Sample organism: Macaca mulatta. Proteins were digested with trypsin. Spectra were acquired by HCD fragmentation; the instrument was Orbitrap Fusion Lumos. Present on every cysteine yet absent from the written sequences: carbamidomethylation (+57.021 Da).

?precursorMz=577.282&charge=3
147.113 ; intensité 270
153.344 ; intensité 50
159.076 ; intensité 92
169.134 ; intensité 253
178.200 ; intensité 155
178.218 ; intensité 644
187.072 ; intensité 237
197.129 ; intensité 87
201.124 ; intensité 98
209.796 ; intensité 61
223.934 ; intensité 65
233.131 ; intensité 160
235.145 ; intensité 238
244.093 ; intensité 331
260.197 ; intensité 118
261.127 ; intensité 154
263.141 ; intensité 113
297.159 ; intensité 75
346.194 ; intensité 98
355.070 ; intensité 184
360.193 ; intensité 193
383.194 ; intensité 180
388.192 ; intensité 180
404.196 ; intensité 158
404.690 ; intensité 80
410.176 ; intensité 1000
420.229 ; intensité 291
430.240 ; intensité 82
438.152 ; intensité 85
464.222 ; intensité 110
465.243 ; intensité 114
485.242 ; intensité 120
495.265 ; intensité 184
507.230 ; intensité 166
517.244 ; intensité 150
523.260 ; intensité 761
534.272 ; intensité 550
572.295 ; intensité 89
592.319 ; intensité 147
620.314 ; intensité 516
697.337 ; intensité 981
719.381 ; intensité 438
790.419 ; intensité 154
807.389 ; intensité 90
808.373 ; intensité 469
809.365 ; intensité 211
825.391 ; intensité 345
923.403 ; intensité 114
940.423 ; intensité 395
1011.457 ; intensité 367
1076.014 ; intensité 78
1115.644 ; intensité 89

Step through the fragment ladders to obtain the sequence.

A neutral mass of 1728.824 Da follows from the precursor at m/z 577.282 with charge 3+.

y series, read from the C-terminus, beginning at water plus a proton (19.018):
y1 147.113: +128.095 = K
y2 260.197: +113.084 = L/I
y3 420.229: +160.032 = C(+57.02)
y4 534.272: +114.043 = N
y5 697.337: +163.065 = Y
y6 825.391: +128.054 = Q
y7 940.423: +115.032 = D
y8 1011.457: +71.034 = A
Step from the last y ion to MH+: 718.37 = an unread stretch

Beginning at a proton (1.007), read the b ions from the N-terminus:
b2 263.141: +262.134 = possibly V + Y (order not shown)
b3 410.176: +147.035 = M(+15.99)
b4 523.260: +113.084 = L/I
b5 620.314: +97.054 = P
b6 719.381: +99.067 = V
b7 790.419: +71.038 = A

Together the steps give [gap 262.134]M[Oxidation]LPVADQYNCLK, with each open stretch written as its mass. Each L may be isoleucine.

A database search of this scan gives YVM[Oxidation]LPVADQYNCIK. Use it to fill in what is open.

- YV: calculated 262.132, observed 262.134
Whole peptide: calculated 1728.822 Da, measured 1728.824.

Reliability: firm
Fragment assignments: 147.11 is y_1, 260.20 is y_2, 420.23 is y_3, 534.27 is y_4, 697.34 is y_5, 825.39 is y_6, 940.42 is y_7, 1011.46 is y_8, 263.14 is b_2, 410.18 is b_3, 523.26 is b_4, 620.31 is b_5, 719.38 is b_6, 790.42 is b_7, 517.24 is y_4-NH3, 808.37 is y_6-NH3, 404.69 is y_6-NH3++, 923.40 is y_7-NH3, 235.15 is a_2, 495.27 is a_4, 592.32 is a_5, 159.08 is int(AD-CO), 169.13 is int(PV-CO), 187.07 is int(AD), 197.13 is int(PV), 233.13 is int(M[Oxidation]L-CO), 244.09 is int(DQ), 261.13 is int(M[Oxidation]L), 360.19 is int(VM[Oxidation]L), 383.19 is int(PVAD)